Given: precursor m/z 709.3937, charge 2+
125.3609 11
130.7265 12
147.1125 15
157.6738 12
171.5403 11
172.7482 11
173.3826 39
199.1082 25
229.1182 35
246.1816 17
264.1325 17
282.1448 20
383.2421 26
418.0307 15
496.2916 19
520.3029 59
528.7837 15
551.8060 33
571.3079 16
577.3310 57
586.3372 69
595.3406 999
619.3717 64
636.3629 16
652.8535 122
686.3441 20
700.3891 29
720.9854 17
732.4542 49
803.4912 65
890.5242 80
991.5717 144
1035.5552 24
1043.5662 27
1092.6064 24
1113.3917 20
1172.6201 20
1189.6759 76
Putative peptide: IN[Deamidated]PTTSAIVHHVK, probability 0.99
Modifications: deamidation on N2
Chemical formula: C63H104N18O19
Calculated mass: 1416.7725 Da
Share of listed intensity explained: 86%
Backbone bonds with an ion: 12 of 12
Protein: NADH-quinone oxidoreductase subunit M (nuoM, A0A0D8FWL1)
Protein positions: 476-488
Precursor neutral mass: 1416.773 Da
Annotated peaks: y1 at 147.1125 | y2 at 246.1816 | y3 at 383.2421 | y4 at 520.3029 | y5 at 619.3717 | y6 at 732.4542 | y7 at 803.4912 | y8 at 890.5242 | y9 at 991.5717 | y9++ at 496.2916 | y10 at 1092.6064 | y11 at 1189.6759 | y11++ at 595.3406 | y12++ at 652.8535 | b2 at 229.1182 | b7 at 686.3441 | b10 at 1035.5552 | b11 at 1172.6201 | y11-H2O++ at 586.3372 | prec-H2O++ at 700.3891 | internal-PT at 199.1082 | internal-PTTSAI at 571.3079

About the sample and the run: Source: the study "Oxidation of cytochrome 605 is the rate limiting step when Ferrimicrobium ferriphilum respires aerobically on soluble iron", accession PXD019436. The material is from Ferrimicrobium acidiphilum DSM 19497. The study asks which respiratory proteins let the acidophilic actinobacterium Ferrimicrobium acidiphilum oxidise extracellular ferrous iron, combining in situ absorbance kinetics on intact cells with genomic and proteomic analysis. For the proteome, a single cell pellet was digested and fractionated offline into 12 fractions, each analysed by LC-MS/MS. The sample: strain: DSM 19497; material: cells. The enzyme used for digestion was trypsin. The mass spectrometer used was Orbitrap Fusion, with HCD as the fragmentation method.